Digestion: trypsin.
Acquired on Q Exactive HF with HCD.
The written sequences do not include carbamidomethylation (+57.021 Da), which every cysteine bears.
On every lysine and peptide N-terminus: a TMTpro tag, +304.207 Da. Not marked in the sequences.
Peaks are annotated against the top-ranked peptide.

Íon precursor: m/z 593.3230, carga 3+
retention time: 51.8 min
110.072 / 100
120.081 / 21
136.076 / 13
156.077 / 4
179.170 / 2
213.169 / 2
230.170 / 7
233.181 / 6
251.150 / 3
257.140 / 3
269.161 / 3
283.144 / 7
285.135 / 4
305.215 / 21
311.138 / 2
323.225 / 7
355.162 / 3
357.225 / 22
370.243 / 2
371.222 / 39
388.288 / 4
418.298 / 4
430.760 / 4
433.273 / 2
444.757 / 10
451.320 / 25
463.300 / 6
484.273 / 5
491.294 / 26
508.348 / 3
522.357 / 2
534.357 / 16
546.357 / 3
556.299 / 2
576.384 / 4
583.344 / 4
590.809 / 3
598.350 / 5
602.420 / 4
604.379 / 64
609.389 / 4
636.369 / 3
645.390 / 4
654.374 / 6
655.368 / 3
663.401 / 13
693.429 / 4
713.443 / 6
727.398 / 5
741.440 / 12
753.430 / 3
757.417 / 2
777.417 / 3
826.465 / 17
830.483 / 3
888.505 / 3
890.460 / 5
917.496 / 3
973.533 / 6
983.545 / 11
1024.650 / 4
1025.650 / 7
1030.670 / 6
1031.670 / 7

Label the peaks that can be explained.
110.072 (H immonium); 604.379 (b2); 371.222 (b3(2+)); 491.294 (b1); 451.320 (y1); 120.081 (F immonium); 305.215 (tag ion); 826.465 (y4-64); 534.357 (y2-64); 663.401 (y3-64); 136.076 (Y immonium); 741.440 (b3); 444.757 (b4(2+)); 283.144 (FY-28 internal); 973.533 (y5-64); 713.443 (a3); 463.300 (a1); 727.398 (y3); 890.460 (y4); 598.350 (y2); 285.135 (HF internal); 576.384 (a2); 251.150 (LH internal); 888.505 (b4); 257.140 (HF-28 internal); 590.809 (b6(2+)); 311.138 (FY internal)

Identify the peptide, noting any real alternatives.
WLHFYEM(ox)K
Estimated confidence: 0.99

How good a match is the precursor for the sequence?
The computed m/z is 593.3246; the error is therefore -2.6 ppm.

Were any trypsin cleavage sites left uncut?
Zero.

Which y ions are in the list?
y1, y2, y3 and y4.

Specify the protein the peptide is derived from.
Ester hydrolase C11orf54 (C11orf54, Q9H0W9), residues 237 to 244.